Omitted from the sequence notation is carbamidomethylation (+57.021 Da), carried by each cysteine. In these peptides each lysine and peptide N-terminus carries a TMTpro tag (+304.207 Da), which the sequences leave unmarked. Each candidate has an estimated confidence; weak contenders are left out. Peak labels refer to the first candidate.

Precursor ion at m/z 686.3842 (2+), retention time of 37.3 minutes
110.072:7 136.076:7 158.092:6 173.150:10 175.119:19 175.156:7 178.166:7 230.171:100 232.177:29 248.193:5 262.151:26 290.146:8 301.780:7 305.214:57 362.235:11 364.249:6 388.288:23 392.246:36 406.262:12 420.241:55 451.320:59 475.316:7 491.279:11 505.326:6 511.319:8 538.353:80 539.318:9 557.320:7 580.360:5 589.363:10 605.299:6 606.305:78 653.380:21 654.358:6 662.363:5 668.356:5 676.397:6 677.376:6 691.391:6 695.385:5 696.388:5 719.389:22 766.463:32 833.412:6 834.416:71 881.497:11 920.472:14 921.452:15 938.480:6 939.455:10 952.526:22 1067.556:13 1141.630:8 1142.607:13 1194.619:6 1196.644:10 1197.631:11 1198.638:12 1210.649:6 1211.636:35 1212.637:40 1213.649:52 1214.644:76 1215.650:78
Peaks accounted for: 451.320 y1+; 538.353 y2+; 653.380 y3+; 766.463 y4+; 881.497 y5+; 952.526 y6+; 420.241 b1+; 491.279 b2+; 606.305 b3+; 719.389 b4+; 834.416 b5+; 921.452 b6+; 392.246 a1+; 691.391 a4+; 677.376 parent-H2O++; 305.214 cleaved tag
Rank 1: DADLDSK - 0.99
Chemical formula: C46[13C]14H100N10[15N]4O21
Calculated mass: 1370.7539 Da
Precursor error: -0.0 ppm
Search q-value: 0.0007
Observed mass: 1370.754 Da
Order not shown by the fragments: none

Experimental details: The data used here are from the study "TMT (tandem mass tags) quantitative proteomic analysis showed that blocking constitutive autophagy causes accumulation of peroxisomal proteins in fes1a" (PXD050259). Origin (species): Arabidopsis thaliana. Conditions of this sample: material: seedlings; medium: MS solid medium. Enzymatic digestion was performed using trypsin. Acquisition details: instrument Q Exactive HF, fragmentation HCD.